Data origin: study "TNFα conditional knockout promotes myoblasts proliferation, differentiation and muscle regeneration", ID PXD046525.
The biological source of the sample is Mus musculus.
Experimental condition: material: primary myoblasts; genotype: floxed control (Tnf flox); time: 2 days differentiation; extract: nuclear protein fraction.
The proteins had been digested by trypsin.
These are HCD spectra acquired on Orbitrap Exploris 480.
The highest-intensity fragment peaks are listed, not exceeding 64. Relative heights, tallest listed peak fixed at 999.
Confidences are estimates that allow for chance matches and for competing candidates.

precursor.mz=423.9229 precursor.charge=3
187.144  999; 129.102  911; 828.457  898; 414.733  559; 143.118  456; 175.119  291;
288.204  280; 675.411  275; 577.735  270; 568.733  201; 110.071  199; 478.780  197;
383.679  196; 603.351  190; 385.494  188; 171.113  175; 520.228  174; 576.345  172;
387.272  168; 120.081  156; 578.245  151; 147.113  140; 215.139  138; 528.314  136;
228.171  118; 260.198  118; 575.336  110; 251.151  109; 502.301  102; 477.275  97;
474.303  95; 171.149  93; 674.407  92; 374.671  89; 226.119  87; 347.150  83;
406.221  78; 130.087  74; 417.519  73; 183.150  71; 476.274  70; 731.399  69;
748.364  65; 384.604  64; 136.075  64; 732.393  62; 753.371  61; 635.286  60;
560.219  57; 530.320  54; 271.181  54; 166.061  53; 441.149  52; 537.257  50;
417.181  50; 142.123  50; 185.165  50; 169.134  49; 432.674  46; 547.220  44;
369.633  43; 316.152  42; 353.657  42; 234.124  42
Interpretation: TIVKPQESVLR 0.99
PTMs: none
Monoisotopic mass: 1268.7452 Da
Error: +1.3 ppm
Cleavages seen: 9 of 10
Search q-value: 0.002
From protein: Septin-9 (Septin9, Q80UG5)
Residues: 154-164
Precursor neutral mass: 1268.747 Da
Specificity: one end was not made by the enzyme
Peaks accounted for:
175.119: y1
187.144: a2
215.139: b2
226.119: int PQ
228.171: int VK
288.204: y2
316.152: int ESV
387.272: y3
406.221: y7-NH3++
414.733: y7++
474.303: y4
478.780: y8++
528.314: y9++
576.345: y10-NH3++
603.351: y5
731.399: y6
828.457: y7